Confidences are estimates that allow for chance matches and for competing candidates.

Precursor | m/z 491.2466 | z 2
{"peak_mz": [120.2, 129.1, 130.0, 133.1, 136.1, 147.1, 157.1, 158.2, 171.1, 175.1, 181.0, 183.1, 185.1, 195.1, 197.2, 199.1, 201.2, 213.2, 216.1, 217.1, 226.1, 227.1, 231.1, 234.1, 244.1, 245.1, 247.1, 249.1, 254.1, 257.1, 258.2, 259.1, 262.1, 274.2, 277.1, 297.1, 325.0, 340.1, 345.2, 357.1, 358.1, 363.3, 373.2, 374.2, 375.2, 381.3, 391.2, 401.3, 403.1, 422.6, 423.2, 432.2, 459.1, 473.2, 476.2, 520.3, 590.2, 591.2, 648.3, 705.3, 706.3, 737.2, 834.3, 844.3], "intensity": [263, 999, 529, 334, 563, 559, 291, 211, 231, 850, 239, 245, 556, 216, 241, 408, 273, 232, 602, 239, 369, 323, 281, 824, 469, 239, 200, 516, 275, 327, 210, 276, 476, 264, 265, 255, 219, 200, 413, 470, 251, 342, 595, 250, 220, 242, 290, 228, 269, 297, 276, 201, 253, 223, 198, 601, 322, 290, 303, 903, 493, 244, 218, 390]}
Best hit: M(ox)EGGAFVVR
Confidence: 99%
Alternatives: none in contention
Modifications: oxidation on M1; Calculated monoisotopic mass: 980.4750 Da; Precursor mass error: +3.8 ppm; Matched intensity: 26%; Bond coverage: 8 of 8; Source protein: CST complex subunit TEN1 (Ten1, Q9D7K2); Position in protein: 81-89; Protein's organism: Mus musculus; Measured neutral mass: 980.479 Da
Fragment ions: 157.1 = y1-H2O; 175.1 = y1; 249.1 = a2; 259.1 = b2-H2O; 274.2 = y2; 277.1 = b2; 373.2 = y3; 391.2 = b4; 520.3 = y4; 648.3 = y6; 705.3 = y7; 706.3 = y7 isotope; 834.3 = y8

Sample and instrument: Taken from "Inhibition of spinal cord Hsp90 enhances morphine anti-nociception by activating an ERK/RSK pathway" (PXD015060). Sample: Mus musculus. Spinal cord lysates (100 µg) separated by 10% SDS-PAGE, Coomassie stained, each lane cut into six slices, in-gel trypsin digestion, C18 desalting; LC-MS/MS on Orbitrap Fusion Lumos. Recorded for this sample: material: spinal cord lysate; extract: SDS-PAGE gel slice, in-gel trypsin digest. MS/MS acquired on Orbitrap Fusion Lumos. Fragments were measured at unit resolution, so match them within 0.5 m/z.